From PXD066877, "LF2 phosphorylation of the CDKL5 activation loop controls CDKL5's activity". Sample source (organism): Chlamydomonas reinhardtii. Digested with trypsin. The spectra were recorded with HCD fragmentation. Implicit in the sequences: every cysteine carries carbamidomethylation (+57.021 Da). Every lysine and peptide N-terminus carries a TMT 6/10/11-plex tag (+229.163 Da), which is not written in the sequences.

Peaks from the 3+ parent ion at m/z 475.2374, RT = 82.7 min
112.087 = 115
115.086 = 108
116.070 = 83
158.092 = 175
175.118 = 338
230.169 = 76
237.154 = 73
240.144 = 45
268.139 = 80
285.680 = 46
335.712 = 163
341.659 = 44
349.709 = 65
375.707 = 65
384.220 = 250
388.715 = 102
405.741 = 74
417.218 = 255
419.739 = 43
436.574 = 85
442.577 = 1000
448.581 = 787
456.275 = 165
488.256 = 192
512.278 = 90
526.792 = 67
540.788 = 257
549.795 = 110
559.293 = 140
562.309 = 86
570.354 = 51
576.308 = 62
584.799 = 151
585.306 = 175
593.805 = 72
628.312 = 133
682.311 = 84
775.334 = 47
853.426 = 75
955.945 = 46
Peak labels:
m/z 175.118: y1 +R
m/z 417.218: y5
m/z 488.256: y6 +A
m/z 559.293: y7 +A
m/z 237.154: b2++ +SR
m/z 570.354: b3 +P
m/z 285.680: b3++
m/z 349.709: b4++ +Q
m/z 158.092: y1-NH3
m/z 628.312: y8-H3PO4
m/z 853.426: y10-H3PO4
m/z 456.275: b2-NH3
m/z 384.220: b5-H3PO4++
m/z 419.739: b6-H3PO4++
m/z 512.278: b9-H3PO4++
m/z 540.788: b10-H3PO4++
m/z 576.308: b11-H3PO4++
m/z 442.577: precursor-H3PO4+++
m/z 112.087: imm. R-NH3
m/z 230.169: cleaved tag
Best hit: SRPQS(+79.97)AAGGGAR
Assignment confidence: 0.99
Could also be: none found
Modifications: phosphorylation on S5; Chemical formula: C51[13C]4H96N20[15N]O21P; Precursor mass error: -2.0 ppm; Share of listed intensity explained: 59%; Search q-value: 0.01; From protein: Uncharacterized protein (CHLRE_01g049300v5, A0A2K3E7X6); Location: 703-714; Observed mass: 1422.690 Da; Residues the ladder does not order: S1-R2, G8-A11